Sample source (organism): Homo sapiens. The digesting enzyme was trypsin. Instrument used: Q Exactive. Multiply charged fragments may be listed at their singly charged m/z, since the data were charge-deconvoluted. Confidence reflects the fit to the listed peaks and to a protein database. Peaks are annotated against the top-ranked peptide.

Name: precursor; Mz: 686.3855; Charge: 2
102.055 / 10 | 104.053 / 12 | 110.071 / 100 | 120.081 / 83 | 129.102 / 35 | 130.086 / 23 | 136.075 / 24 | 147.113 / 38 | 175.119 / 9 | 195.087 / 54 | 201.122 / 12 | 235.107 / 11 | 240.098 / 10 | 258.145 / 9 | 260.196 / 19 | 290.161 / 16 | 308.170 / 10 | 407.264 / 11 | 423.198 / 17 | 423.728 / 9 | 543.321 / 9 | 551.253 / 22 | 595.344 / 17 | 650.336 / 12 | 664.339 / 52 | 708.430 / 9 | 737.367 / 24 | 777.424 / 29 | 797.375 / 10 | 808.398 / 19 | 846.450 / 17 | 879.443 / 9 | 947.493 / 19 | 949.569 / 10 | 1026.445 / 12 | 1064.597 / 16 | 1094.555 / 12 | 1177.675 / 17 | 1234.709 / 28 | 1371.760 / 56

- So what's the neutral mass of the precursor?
  Taking the proton mass 1.00728 off the m/z and then multiplying by 2 gives 1370.756 Da.

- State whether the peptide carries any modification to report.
  No modifications to list.

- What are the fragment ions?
  110.071 immonium H
120.081 immonium F
1371.760 parent
195.087 b2
664.339 b7
147.113 y1
129.102 y1-18
777.424 b8
1234.709 y12
130.086 y1-17
551.253 b6
947.493 b10-18
260.196 y2
423.198 b4
595.344 y5
1177.675 y11
846.450 b9-18
290.161 b3-18
1064.597 y10
1094.555 b11-18
201.122 int IS
407.264 y3
949.569 y9
308.170 b3
708.430 y6
423.728 b9-18^2

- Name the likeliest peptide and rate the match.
  HGLDGAIISTFLK - very strong

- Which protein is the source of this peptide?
  NACHT, LRR and PYD domains-containing protein 1 (NLRP1, Q9C000), residues 594 to 606.

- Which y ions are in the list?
  y1, y2, y3, y5, y6, y9, y10, y11 and y12.

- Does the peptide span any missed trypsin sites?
  It has none.